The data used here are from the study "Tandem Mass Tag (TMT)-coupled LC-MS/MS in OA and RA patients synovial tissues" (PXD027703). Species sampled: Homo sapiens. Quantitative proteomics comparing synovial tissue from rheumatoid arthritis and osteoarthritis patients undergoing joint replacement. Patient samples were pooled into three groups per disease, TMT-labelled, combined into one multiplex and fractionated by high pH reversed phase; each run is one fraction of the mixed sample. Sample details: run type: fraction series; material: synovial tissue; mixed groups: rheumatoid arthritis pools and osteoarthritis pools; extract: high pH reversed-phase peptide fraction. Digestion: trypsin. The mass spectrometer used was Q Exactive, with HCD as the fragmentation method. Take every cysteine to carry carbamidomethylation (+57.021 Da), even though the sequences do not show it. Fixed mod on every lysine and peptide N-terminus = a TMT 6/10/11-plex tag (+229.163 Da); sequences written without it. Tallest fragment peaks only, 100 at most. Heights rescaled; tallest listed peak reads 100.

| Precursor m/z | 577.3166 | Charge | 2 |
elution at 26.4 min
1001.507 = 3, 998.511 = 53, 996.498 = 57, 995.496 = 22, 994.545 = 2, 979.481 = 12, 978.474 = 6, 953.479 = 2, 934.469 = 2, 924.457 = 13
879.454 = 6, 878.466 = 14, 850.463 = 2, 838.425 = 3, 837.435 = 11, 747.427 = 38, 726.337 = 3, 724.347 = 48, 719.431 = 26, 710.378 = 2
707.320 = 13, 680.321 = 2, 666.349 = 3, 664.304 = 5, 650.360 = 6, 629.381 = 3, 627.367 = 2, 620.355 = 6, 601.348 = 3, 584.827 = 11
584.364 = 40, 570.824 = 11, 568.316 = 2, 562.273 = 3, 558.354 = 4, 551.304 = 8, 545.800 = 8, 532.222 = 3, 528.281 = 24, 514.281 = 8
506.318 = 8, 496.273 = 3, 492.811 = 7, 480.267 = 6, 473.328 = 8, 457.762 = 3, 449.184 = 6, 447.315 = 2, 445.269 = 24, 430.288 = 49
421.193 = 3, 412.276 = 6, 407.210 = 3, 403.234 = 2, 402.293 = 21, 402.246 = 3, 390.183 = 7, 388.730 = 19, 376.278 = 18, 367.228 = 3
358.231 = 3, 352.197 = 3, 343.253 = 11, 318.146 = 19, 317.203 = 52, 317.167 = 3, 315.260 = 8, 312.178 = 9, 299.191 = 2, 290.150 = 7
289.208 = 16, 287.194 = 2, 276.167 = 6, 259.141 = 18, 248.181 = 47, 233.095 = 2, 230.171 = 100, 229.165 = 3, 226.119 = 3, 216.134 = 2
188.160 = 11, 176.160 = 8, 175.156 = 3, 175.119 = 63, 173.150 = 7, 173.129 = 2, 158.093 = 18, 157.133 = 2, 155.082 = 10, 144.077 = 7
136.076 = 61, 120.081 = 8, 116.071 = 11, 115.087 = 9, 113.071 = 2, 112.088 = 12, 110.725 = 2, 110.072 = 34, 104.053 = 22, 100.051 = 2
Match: SLPGYMTR
How sure: 0.98
Alternative assignments: none in contention
Modifications: only the fixed ones; Chemical formula: C48[13C]4H85N12[15N]O14S; Precursor mass error: +1.9 ppm; Bonds covered: 6 of 7; Protein's organism: Homo sapiens
Peak annotations: 230.17 = whole tag, 175.12 = y1, 136.08 = imm. Y, 317.20 = b1, 430.29 = b2, 724.35 = y6, 584.36 = b4, 747.43 = b5, 719.43 = a5, 104.05 = imm. M, 402.29 = a2, 318.15 = int. PGY, 158.09 = y1-NH3, 259.14 = y2-NH3, 289.21 = a1, 878.47 = b6, 707.32 = y6-NH3, 112.09 = imm. R-NH3, 837.44 = y7, 390.18 = y3-NH3, 449.18 = int. PGYM, 412.28 = b2-H2O, 276.17 = y2, 407.21 = y3, 568.32 = prec-H2O^2